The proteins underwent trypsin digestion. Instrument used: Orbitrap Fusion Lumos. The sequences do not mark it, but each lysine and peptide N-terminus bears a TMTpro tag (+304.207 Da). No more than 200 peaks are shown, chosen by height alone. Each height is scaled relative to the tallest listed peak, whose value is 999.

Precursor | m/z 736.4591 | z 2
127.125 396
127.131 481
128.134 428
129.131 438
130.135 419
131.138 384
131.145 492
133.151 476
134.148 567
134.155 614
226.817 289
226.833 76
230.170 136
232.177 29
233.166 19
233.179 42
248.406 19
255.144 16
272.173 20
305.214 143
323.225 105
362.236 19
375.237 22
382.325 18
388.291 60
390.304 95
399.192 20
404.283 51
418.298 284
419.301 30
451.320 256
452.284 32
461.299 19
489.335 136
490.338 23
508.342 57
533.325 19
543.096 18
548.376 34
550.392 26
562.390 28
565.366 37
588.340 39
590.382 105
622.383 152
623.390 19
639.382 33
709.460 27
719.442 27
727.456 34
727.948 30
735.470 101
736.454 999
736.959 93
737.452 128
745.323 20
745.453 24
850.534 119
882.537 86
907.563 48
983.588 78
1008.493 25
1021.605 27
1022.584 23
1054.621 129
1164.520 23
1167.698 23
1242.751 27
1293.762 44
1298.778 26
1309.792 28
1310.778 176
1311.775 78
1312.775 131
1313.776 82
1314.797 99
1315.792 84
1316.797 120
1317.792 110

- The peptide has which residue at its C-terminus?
  K, lysine.

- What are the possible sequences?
  LATFLGNK
Match probability: 0.99
Alternative assignments: none close

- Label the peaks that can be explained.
  127.125: reporter; 127.131: reporter; 128.134: reporter; 129.131: reporter; 130.135: reporter; 131.138: reporter; 131.145: reporter; 133.151: reporter; 134.148: reporter; 134.155: reporter; 305.214: tag ion; 390.304: a1; 418.298: b1; 419.301: b1 13C; 451.320: y1; 489.335: b2; 490.338: b2 13C; 562.390: a3; 565.366: y2; 590.382: b3; 622.383: y3; 623.390: y3 13C; 719.442: b4-H2O; 727.456: p-H2O++; 727.948: p-NH3++; 736.454: p++; 736.959: p++ 13C; 850.534: b5; 882.537: y5; 907.563: b6; 983.588: y6; 1021.605: b7; 1054.621: y7

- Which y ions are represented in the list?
  y1, y2, y3, y5, y6 and y7.

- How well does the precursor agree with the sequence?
  Error in ppm: -1.3 (calculated m/z 736.4600).